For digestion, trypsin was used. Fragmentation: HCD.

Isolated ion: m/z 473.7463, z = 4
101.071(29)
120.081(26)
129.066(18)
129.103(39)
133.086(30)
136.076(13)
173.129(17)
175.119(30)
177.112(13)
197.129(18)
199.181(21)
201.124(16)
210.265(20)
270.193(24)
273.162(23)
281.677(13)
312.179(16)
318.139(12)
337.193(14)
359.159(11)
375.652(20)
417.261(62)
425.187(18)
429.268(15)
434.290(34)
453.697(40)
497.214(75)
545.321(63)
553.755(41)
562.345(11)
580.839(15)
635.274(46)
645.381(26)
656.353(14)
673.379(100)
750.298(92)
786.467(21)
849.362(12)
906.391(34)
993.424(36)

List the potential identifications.
RLFQQILSGVDYC[Carbamidomethyl]HR - almost certain

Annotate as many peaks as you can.
673.38  b5
750.30  y5
497.21  y8++
545.32  b4
417.26  b3
635.27  y4
553.76  y9++
453.70  y7++
993.42  y8
906.39  y7
175.12  y1
101.07  Imm-Q
120.08  Imm-F
645.38  a5
270.19  b2
273.16  b4++
786.47  b6
375.65  y5++
425.19  y6++
173.13  internal LS-CO
201.12  internal LS
312.18  y2
337.19  b5++
656.35  b5-NH3
136.08  Imm-Y
318.14  y4++
849.36  y6
359.16  internal SGVD

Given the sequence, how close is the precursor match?
The expected m/z is 473.7453, making the error +2.0 ppm.

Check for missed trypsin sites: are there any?
Count: 1. Location: after R1.